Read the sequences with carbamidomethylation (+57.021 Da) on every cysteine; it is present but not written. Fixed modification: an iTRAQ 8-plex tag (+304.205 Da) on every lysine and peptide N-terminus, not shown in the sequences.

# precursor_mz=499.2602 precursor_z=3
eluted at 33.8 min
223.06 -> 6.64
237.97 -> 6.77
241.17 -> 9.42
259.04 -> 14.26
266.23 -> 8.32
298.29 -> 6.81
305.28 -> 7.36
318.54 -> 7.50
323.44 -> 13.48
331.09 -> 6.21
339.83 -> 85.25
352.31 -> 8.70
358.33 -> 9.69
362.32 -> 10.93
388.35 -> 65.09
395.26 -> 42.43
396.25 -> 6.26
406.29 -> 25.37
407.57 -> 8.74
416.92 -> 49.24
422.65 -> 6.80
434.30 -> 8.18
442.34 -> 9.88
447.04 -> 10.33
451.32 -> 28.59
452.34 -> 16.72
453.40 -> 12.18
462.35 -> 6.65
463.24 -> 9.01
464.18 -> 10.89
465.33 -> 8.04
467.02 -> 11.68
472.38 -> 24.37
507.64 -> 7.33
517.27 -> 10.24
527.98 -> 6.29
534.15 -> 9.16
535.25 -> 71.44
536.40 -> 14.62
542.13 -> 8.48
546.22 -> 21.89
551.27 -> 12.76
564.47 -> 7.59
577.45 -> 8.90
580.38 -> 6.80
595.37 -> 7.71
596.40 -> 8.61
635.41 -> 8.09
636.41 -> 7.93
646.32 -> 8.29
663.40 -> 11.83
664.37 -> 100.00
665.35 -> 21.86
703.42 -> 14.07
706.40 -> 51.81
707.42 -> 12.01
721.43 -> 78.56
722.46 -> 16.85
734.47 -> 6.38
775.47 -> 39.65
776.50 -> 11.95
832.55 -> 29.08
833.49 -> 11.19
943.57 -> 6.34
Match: TEEGPT[-18.0106]LSYGR (confidence 85%)
PTMs: dehydration on T6 | Error: -2.2 ppm | Matched intensity: 63% | Cleavages seen: 7 of 10 | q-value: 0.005 | Residues the ladder does not order: L7-S8, Y9-R11
Peak annotations: {"y5^2": 298.29, "y6^2": 339.83, "y7^2": 388.35, "y3": 395.26, "y3 iso1": 396.25, "b1": 406.29, "y8^2": 416.92, "b6-H2O^2": 442.34, "b6^2": 451.32, "b2": 535.25, "b2 iso1": 536.40, "b8^2": 551.27, "y5": 595.37, "b3": 664.37, "b3 iso1": 665.35, "b4-H2O": 703.42, "b4": 721.43, "b4 iso1": 722.46, "y7": 775.47, "y7 iso1": 776.50, "y8": 832.55, "y8 iso1": 833.49, "y9-H2O": 943.57}

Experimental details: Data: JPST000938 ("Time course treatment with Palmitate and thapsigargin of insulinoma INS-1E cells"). The sample was sourced from Rattus rattus. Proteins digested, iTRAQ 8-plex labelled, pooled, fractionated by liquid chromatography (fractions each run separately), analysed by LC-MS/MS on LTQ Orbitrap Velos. Recorded for this sample: material: INS-1E insulinoma cells; strain: INS-1E. enzyme=trypsin. Fragmentation was carried out by CID, with LTQ Orbitrap Velos as the instrument. Fragments were measured at unit resolution, so match them within 0.5 m/z.